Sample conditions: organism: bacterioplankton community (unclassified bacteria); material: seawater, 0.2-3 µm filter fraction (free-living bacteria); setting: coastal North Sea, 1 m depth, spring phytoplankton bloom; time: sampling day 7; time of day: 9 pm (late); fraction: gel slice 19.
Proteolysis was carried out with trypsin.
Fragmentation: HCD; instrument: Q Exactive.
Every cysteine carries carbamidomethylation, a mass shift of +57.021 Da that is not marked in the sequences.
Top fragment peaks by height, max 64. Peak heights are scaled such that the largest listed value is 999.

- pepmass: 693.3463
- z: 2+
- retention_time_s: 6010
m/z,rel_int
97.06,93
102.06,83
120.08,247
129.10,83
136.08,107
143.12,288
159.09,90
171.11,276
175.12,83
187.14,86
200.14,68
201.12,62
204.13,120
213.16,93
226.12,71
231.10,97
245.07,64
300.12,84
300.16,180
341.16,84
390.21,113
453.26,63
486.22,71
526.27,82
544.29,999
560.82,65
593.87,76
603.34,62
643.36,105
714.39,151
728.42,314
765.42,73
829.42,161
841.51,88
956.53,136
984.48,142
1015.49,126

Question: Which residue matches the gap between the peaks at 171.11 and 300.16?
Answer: The gap equals 129.05 and corresponds to glutamate (E), which has a residue mass of 129.04.

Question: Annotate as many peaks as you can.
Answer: 204.13 y2 | 390.21 y3 | 544.29 y5 | 643.36 y6 | 714.39 y7 | 829.42 y8 | 1015.49 y9 | 171.11 b2 | 300.16 b3 | 129.10 y1-H2O | 143.12 a2 | 341.16 internal PGW | 102.06 immonium E | 159.09 immonium W

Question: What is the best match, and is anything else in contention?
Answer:
- GLEAWDAVPGWGK	0.99

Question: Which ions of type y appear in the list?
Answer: y2, y3, y5, y6, y7, y8 and y9.

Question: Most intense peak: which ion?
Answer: The annotation at m/z 544.29 is y5, which stands for the last 5 residues (PGWGK), charge 1+.

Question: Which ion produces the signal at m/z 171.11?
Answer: The ion observed at m/z 171.11 is b2. It represents the first 2 residues (GL), charge 1+.

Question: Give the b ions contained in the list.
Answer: b2 and b3.